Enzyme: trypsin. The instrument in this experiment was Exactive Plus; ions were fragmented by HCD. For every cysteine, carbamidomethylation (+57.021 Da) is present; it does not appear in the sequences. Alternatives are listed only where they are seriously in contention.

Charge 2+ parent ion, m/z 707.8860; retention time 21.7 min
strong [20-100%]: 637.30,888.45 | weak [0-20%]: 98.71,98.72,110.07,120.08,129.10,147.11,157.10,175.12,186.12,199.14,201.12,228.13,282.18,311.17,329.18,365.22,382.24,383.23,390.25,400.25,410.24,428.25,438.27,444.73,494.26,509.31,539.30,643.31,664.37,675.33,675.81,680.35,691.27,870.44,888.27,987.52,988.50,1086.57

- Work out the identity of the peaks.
  y1 +R = 175.12, y3 +SK = 390.25, y9 = 888.45, y9(2+) = 444.73, y10 +V = 987.52, y10(2+) = 494.26, b2 +VG = 157.10, b3 +A = 228.13, b4 +T = 329.18, b5 +V = 428.25, y9-H2O = 870.44, b4-H2O = 311.17, b5-H2O = 410.24, b6-H2O = 509.31, a2 = 129.10, a5 = 400.25, internal VV = 199.14, internal TV = 201.12

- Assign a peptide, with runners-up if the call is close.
  VGATVVPASAGN[Deamidated]SKR
Confidence: secure, 98%

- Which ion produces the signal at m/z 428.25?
  m/z 428.25 corresponds to b5, i.e. the first 5 residues (VGATV), charge 1+.

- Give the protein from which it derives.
  Phenylacetate-coenzyme A ligase (Moth_2278, Q2RG74), residues 151 to 165; it is shared, with other genes numbering 1.

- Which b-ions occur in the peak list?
  b2, b3, b4 and b5.

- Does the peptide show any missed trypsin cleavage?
  The sequence shows 1: after K14.